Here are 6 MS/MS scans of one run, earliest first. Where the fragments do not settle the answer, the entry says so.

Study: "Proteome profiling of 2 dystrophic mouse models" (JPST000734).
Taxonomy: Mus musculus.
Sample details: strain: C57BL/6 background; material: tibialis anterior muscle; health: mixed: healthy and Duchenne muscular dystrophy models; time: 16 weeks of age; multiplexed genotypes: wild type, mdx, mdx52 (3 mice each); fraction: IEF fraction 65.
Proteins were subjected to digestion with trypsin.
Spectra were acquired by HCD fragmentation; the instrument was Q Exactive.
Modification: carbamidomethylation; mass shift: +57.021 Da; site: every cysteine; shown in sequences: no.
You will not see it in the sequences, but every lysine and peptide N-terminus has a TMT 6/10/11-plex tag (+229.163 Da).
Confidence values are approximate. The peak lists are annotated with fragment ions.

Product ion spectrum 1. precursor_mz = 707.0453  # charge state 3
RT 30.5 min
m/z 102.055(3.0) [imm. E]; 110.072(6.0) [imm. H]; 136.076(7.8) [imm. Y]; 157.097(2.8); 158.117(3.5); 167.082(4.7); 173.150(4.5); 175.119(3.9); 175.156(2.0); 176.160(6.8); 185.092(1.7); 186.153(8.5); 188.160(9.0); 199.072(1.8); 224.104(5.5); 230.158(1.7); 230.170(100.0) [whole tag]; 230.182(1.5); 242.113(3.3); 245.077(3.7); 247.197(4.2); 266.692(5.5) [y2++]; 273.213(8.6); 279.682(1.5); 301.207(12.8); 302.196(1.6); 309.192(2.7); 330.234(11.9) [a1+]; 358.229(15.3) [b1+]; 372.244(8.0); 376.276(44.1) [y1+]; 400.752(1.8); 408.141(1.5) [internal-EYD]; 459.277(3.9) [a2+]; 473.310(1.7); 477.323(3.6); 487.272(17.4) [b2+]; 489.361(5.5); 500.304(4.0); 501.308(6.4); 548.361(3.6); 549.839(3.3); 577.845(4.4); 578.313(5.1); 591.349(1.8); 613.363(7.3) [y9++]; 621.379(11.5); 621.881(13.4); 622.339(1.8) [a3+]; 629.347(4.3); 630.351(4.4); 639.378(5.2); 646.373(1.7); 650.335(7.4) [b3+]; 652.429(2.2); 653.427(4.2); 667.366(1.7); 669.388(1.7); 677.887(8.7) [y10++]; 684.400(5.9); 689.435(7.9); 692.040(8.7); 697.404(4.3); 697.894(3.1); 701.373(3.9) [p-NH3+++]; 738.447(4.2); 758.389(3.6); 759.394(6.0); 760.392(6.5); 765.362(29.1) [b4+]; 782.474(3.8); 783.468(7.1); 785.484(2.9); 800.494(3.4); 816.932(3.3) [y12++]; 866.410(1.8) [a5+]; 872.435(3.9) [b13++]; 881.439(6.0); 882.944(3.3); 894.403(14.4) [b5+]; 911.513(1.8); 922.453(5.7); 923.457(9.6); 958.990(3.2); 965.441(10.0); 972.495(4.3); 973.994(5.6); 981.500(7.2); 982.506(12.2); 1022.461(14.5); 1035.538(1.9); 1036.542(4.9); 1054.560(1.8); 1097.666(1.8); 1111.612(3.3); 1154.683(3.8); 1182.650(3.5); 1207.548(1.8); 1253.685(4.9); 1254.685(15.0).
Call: QEYDESGP[+15.9949]SIVHRK
Estimated confidence: low
Competing matches: QEYDESGPSIVH[+15.9949]RK [very low]

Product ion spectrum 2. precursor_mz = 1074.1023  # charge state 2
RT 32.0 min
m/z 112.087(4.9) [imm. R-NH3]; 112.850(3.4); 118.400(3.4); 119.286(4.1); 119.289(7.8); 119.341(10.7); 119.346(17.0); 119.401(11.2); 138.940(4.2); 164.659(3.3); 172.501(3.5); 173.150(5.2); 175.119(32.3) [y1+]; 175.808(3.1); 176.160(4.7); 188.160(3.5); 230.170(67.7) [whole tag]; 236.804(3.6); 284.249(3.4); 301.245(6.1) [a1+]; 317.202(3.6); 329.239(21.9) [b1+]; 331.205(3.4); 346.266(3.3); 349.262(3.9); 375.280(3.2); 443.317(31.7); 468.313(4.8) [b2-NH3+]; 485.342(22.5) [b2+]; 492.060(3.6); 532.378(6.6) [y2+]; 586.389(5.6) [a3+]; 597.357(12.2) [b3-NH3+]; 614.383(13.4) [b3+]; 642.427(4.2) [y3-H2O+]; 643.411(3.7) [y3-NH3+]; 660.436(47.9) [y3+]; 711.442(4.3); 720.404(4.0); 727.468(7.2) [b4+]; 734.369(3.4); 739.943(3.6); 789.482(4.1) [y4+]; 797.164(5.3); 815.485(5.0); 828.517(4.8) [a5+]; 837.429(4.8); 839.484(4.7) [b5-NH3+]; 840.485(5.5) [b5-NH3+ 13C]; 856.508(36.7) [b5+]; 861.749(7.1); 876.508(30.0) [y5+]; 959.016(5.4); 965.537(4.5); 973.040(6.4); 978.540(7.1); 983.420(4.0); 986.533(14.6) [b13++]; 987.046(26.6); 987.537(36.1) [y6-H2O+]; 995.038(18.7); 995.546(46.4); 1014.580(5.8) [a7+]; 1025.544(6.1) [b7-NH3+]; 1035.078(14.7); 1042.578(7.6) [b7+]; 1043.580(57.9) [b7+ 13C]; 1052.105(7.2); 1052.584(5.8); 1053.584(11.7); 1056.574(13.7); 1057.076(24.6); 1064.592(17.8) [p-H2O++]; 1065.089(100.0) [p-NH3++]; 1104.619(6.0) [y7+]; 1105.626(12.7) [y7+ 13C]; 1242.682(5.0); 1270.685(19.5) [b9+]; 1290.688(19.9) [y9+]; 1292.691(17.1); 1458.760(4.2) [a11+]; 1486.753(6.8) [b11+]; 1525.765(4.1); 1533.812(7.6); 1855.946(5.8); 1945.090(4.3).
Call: VRELEGEVESEQKR as its M+1 isotope
Estimated confidence: very high
Competing matches: none
PTMs: only the fixed ones | Chemical formula: C85[13C]8H158N24[15N]2O31 | Theoretical neutral mass: 2145.1795 Da

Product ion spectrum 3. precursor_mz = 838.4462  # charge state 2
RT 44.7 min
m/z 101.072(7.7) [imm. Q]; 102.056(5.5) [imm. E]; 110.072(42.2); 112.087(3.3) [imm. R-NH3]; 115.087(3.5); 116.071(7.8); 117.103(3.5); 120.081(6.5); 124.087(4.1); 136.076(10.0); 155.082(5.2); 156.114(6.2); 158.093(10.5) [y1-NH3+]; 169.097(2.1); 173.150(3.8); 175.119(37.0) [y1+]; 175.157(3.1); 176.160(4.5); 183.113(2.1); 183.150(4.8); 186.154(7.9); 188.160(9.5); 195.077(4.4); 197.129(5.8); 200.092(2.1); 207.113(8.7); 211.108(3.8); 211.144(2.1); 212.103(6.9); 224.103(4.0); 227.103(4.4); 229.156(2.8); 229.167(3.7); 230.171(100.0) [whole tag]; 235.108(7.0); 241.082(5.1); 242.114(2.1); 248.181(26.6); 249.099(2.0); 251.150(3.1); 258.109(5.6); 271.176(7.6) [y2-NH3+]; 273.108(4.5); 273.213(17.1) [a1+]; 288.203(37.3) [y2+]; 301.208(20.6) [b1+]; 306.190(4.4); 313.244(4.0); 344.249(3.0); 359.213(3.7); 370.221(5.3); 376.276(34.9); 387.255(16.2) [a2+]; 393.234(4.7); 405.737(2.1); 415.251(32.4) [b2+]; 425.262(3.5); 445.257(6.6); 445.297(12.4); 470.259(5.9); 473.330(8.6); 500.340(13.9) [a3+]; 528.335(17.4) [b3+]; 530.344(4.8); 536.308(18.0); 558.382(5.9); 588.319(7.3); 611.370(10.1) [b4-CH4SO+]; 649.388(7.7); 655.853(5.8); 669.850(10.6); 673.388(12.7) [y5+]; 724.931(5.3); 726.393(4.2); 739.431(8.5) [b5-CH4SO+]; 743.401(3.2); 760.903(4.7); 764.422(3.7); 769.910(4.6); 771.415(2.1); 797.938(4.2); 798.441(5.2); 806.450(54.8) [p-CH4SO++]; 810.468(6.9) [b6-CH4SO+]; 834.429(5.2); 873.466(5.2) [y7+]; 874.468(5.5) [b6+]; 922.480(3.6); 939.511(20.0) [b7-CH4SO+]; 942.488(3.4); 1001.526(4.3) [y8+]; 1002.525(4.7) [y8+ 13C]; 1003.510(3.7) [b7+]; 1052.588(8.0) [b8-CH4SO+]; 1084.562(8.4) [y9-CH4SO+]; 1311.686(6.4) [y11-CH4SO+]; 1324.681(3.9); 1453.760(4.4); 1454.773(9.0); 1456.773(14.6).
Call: ANLM[+15.9949]QAEIE[+14.0157]ELR
Estimated confidence: low
Competing matches: ANLM[+15.9949]QAEIEE[+14.0157]LR [low]

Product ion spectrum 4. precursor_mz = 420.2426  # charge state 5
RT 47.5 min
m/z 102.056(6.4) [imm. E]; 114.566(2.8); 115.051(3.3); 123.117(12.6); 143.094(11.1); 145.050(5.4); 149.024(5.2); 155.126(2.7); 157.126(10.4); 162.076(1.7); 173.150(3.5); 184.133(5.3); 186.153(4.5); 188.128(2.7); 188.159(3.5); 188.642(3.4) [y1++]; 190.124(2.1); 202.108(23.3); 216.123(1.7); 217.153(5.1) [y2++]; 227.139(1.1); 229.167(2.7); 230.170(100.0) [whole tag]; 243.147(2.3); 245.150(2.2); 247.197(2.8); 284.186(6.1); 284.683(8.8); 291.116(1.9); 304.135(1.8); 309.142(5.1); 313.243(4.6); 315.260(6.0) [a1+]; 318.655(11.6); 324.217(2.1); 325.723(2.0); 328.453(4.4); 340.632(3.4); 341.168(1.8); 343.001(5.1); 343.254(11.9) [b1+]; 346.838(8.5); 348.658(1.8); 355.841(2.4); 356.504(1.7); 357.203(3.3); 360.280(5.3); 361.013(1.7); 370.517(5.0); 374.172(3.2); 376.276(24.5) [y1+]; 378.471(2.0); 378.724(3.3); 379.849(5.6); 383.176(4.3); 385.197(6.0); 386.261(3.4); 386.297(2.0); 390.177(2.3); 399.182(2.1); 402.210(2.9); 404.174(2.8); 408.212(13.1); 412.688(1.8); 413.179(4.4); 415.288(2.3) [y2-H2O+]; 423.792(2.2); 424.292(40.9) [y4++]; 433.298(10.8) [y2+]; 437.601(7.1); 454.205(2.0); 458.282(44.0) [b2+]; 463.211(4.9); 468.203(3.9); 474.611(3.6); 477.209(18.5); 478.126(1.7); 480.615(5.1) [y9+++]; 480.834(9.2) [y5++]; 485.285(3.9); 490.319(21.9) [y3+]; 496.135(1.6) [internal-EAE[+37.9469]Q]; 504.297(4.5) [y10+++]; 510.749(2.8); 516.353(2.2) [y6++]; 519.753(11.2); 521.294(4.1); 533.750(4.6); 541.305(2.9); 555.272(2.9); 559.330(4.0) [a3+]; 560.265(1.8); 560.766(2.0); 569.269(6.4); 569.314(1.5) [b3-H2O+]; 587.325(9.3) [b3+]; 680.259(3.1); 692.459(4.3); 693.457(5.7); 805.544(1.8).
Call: LDEAEQLALKGGK, carrying a calcium ion in place of two protons (+37.947 Da) at an undetermined site
Estimated confidence: low
Competing matches: LDEAEQIALKGGK + a calcium ion in place of two protons (+37.947 Da) (site open) [low]

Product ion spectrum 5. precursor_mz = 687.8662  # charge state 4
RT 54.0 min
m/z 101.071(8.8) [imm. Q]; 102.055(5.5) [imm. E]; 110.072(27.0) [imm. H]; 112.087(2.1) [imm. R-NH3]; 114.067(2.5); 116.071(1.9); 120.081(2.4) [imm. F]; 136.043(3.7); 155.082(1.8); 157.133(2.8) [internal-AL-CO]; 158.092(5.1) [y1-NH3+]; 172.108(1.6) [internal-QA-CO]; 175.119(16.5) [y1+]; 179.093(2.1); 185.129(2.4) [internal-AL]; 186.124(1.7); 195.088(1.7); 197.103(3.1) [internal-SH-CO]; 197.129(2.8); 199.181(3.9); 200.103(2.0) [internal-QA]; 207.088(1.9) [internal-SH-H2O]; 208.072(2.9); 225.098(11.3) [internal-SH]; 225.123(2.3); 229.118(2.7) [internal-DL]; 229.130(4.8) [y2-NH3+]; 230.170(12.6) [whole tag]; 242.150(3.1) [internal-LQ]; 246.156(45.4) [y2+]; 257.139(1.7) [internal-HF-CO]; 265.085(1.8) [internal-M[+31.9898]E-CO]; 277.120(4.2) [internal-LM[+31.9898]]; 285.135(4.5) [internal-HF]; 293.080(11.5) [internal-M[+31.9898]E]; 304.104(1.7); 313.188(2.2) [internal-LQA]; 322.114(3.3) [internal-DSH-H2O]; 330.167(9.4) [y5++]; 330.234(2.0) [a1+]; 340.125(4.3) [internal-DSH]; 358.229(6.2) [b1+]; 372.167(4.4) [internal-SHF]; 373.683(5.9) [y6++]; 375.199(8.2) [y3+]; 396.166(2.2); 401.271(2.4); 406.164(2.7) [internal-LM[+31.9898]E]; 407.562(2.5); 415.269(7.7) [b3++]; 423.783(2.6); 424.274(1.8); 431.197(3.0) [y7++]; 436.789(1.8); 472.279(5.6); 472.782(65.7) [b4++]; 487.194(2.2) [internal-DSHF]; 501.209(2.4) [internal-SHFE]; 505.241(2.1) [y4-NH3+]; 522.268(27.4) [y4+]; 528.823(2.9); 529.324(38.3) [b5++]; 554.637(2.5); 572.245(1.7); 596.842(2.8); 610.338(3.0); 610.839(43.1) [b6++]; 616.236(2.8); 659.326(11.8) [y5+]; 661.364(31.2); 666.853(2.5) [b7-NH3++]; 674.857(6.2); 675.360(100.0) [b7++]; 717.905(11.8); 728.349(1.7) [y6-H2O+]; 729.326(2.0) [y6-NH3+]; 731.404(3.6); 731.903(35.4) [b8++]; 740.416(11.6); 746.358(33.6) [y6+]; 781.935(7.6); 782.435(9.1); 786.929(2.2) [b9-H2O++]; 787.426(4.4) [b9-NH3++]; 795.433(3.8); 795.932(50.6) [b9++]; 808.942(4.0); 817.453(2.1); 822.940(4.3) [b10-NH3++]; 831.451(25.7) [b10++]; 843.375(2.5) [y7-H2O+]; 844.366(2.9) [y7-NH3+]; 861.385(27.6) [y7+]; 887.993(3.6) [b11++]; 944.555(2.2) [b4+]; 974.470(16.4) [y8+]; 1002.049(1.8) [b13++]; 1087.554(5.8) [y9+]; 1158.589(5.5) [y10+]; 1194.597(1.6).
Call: QNKDLM[+31.9898]ELQALIDSHFEAR
Estimated confidence: high
Competing matches: none
PTMs: dioxidation on M6 | Chemical formula: C113[13C]8H196N30[15N]2O38S | Theoretical neutral mass: 2747.4318 Da | Precursor mass error: +1.4 ppm

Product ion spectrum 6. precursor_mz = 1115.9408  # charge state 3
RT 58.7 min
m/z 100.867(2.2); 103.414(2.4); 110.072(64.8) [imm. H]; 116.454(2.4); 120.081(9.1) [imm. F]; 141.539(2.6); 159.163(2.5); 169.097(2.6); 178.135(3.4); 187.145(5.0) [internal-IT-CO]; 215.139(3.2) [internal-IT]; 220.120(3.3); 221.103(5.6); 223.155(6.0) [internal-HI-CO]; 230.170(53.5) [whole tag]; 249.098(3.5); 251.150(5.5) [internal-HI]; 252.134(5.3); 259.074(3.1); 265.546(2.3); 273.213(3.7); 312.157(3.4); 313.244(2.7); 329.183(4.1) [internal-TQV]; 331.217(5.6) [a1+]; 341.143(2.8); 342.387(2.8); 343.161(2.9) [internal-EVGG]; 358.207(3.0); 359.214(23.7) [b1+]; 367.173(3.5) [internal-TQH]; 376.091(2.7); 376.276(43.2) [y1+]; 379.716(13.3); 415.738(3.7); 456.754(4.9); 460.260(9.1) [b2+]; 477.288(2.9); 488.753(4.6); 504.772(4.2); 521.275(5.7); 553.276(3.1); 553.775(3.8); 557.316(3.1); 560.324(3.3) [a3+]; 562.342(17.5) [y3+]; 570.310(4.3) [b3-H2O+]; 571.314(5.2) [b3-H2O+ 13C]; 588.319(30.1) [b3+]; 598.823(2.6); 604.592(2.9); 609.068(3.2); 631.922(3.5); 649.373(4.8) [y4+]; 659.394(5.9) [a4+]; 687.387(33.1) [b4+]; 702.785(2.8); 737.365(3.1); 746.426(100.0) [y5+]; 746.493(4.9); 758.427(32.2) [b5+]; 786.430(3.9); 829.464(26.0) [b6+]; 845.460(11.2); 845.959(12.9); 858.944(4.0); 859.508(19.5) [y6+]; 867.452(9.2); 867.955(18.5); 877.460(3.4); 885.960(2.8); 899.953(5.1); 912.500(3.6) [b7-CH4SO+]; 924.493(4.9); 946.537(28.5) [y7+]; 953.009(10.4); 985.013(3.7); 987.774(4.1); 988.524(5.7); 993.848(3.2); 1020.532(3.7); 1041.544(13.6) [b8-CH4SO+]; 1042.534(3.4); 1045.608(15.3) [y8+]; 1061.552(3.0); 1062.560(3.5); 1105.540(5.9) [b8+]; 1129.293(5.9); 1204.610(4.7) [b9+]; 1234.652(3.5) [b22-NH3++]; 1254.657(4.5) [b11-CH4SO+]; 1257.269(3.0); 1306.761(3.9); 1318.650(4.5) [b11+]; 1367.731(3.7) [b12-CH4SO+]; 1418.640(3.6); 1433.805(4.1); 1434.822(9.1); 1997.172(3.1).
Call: ETQVAAM[+15.9949]EVGGITQHIGAFLVSLPSGEK as its M+2 isotope
Estimated confidence: high
Competing matches: ETQVAAM[+15.9949]EVGGITQ[+0.9840]HIGAFLVSLPSGEK as its M+1 isotope [very low]
PTMs: oxidation on M7 | Chemical formula: C142[13C]8H245N35[15N]2O46S | Theoretical neutral mass: 3342.7899 Da